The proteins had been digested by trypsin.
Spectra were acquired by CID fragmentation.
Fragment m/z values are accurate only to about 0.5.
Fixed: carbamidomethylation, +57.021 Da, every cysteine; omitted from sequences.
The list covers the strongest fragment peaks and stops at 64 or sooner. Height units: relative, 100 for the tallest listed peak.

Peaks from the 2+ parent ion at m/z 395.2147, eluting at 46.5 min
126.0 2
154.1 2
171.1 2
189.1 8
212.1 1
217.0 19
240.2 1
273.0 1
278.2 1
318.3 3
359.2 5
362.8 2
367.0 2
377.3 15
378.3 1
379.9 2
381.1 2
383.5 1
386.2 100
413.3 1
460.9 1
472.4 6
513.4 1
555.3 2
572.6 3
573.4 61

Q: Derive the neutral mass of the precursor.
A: The expression (m/z − 1.00728) × 2 evaluates to 788.415 Da.

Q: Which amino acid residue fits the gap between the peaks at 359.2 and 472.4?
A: A difference of 113.2 is observed; it matches leucine or isoleucine (L/I), residue mass 113.1.

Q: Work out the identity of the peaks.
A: y3 +FGK(+8.01) at 359.2 | y4 +I at 472.4 | y5 +T at 573.4 | b2 +SE at 217.0 | b3 +T at 318.3 | y5-18 at 555.3 | a2 at 189.1 | p-18^2+ at 386.2

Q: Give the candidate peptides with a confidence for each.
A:
1) SETIFGK(+8.01)	confident

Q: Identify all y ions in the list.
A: y3, y4 and y5.